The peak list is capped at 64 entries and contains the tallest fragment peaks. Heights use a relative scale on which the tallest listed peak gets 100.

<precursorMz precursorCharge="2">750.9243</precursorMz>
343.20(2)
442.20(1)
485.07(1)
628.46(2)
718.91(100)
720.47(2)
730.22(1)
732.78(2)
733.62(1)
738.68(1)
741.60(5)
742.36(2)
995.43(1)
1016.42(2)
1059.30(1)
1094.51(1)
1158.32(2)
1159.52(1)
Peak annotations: -
Putative peptide: no reliable match
Observed mass: 1499.834 Da

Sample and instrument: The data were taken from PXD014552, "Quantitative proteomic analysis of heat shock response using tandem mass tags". The sample under study is from Saccharomyces cerevisiae. Reduction (TCEP), alkylation (iodoacetamide), chloroform-methanol cleanup, trypsin digestion, Sep-Pak desalting, TMT 2-plex labelling, basic-pH C18 fractionation into super-fractions, nano-LC C18 on Orbitrap Fusion/Lumos with CID MS2 ion trap and SPS-HCD MS3 (multinotch). Recorded for this sample: run type: fraction series; method: TMT 2-plex, multinotch SPS-MS3, Orbitrap Fusion; fraction: fraction 2. Expect fragment mass errors of up to 0.5 m/z.